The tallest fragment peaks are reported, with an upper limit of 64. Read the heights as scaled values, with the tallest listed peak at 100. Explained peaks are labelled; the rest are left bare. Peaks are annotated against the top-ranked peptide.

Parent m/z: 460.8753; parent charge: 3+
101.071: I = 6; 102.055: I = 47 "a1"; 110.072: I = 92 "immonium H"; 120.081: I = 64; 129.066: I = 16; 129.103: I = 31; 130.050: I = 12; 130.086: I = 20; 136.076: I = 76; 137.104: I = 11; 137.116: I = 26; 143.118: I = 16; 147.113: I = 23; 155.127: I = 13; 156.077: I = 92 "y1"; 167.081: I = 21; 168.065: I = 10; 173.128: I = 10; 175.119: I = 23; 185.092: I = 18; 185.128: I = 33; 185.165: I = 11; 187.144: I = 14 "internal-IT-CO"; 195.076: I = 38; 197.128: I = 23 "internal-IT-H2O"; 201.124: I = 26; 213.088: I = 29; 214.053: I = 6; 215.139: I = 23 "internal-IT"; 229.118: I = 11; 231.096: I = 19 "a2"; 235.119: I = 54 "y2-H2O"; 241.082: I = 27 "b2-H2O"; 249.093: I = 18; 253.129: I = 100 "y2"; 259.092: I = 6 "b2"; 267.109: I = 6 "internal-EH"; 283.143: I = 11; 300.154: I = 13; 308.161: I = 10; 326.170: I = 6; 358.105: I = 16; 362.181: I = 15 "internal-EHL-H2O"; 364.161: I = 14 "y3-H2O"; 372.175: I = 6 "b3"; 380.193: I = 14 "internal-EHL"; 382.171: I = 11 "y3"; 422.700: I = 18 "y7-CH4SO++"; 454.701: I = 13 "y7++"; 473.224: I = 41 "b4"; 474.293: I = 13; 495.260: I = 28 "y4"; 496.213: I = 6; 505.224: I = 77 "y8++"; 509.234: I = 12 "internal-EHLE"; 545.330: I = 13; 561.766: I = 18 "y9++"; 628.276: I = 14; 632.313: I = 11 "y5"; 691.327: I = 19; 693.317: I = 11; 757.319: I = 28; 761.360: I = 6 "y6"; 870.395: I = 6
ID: EEITM[+15.9949]EHLEPH [very strong, 99%]
Modified residues: oxidation on M5
Formula: C58H89N15O22S
Precursor mass error: +1.0 ppm
Share of listed intensity explained: 52%
Protein match: Torsin-3A (TOR3A, Q9H497)
Protein's organism: Homo sapiens
Neutral mass: 1379.604 Da

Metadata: This one is from Homo sapiens. Recorded for this sample: material: formalin-fixed paraffin-embedded tumor tissue; clinical group: diffuse large B-cell lymphoma; mixed: patient tumor and super-SILAC cell line standard; extract: tryptic peptides, strong anion exchange fractionation. Method used for fragmentation: HCD.